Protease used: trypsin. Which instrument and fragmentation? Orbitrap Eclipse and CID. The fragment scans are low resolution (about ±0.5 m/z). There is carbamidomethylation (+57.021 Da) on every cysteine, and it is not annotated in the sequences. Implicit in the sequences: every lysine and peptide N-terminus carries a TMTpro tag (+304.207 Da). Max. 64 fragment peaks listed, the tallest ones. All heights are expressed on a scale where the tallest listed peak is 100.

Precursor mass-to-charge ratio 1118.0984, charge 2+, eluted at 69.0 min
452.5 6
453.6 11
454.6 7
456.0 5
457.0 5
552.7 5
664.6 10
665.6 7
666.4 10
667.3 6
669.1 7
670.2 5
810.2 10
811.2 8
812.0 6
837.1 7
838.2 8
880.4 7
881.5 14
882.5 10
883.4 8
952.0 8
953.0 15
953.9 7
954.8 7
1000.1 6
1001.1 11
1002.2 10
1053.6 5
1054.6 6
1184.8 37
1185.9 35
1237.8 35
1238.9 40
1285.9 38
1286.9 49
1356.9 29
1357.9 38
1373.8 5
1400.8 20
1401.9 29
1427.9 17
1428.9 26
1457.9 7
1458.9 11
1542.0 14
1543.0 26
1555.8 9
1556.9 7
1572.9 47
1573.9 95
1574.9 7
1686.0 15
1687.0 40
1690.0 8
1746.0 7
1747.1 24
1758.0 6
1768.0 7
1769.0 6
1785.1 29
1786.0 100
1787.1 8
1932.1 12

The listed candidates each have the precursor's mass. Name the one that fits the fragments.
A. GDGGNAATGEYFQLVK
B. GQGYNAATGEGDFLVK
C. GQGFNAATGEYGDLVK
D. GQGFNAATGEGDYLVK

Chosen: C (GQGFNAATGEYGDLVK). Number of matched b and y ions: 4 for A, 5 for B, 12 for C and 10 for D.

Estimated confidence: very high
Explained peaks:
y8: 1184.8
y9: 1285.9
y10: 1356.9
y11: 1427.9
y12: 1542.0
y14: 1746.0
b10: 1237.8
b11: 1400.8
b12: 1457.9
b13: 1572.9
b14: 1686.0
b15: 1785.1
b13-NH3: 1555.8
b15-NH3: 1768.0
b13-NH3 13C: 1556.9
b15-NH3 13C: 1769.0